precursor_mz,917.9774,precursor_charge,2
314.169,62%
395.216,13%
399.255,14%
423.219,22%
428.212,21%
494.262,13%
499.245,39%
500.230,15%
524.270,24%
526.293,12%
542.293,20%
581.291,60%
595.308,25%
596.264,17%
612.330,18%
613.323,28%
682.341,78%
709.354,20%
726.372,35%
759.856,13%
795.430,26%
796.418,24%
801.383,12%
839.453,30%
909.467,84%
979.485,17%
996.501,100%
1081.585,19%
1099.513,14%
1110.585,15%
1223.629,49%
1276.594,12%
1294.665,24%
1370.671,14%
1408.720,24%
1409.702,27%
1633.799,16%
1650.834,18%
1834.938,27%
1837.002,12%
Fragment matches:
ion	m/z
y3 +FEK	423.22
y4 +A	494.26
y5 +S	581.29
y6 +T	682.34
y7 +L	795.43
y8 +N	909.47
y9 +S	996.50
y11 +NL	1223.63
y12 +A	1294.67
y13 +N	1408.72
y15 +EL	1650.83
b3 +IAE	314.17
b6 +LNA	612.33
b7 +N	726.37
b8 +L	839.45
y9-NH3	979.49
y15-NH3	1633.80
b5-NH3	524.27
b6-NH3	595.31
b7-NH3	709.35
int. AELN	428.21
Candidate: IAELNANLSNLTSAFEK (0.99)
Modifications: none
Chemical formula: C80H131N21O28
Monoisotopic mass: 1833.9472 Da
Cleavages seen: 13 of 16
Source protein: Dynein axonemal heavy chain 17 (Dnah17, Q69Z23)
Species: Mus musculus
Measured neutral mass: 1833.940 Da
Residues whose order the peaks leave open: I1-A2, F15-K17

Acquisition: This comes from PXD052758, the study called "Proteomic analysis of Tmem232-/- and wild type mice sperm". Sample source (organism): Mus musculus. The sample: material: sperm from caudal epididymis; time: 8 weeks old; multiplexed genotypes: Tmem232 knockout and wild type. Peptides were generated by digestion with trypsin. The instrument in this experiment was timsTOF Pro. Peaks come from MaxQuant's processed lists, in which most multiply charged fragments are given as 1+.